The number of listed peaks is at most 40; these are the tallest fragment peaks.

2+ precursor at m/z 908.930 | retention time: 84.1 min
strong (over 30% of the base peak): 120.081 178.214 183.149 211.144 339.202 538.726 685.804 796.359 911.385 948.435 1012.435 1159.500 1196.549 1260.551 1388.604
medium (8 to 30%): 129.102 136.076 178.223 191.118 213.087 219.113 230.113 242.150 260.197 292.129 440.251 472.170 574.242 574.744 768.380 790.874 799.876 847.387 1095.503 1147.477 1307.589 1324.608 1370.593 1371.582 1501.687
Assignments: 260.197 [y2], 796.359 [y6], 911.385 [y7], 1012.435 [y8], 1159.500 [y9], 1260.551 [y10], 1388.604 [y11], 1501.687 [y12], 799.876 [y13^2+], 219.113 [b2], 129.102 [y1-H2O], 847.387 [y7-CH4SO], 948.435 [y8-CH4SO], 1095.503 [y9-CH4SO], 1196.549 [y10-CH4SO], 1324.608 [y11-CH4SO], 1370.593 [y11-H2O], 1371.582 [y11-NH3], 685.804 [y11-H2O^2+], 790.874 [y13-H2O^2+], 191.118 [a2], 183.149 [int. PL-CO], 211.144 [int. PL], 230.113 [int. QT], 242.150 [int. LQ], 339.202 [int. PLQ], 440.251 [int. PLQT], 120.081 [imm(F)]
Proposed peptide: FAPLQTFTDEEM[Oxidation]MIK (50%) / FAPLQTFTDEEMM[Oxidation]IK (50%)
The peaks do not settle the modification site.
Taxon: Homo sapiens

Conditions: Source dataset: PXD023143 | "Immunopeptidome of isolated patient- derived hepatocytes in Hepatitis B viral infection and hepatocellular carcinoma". Organism(s): Homo sapiens. Sample conditions: extract: HLA-I bound peptides (immunoprecipitation). The peptides were not produced by a protease digestion step. Fragmentation by HCD; spectra measured on Orbitrap Fusion Lumos.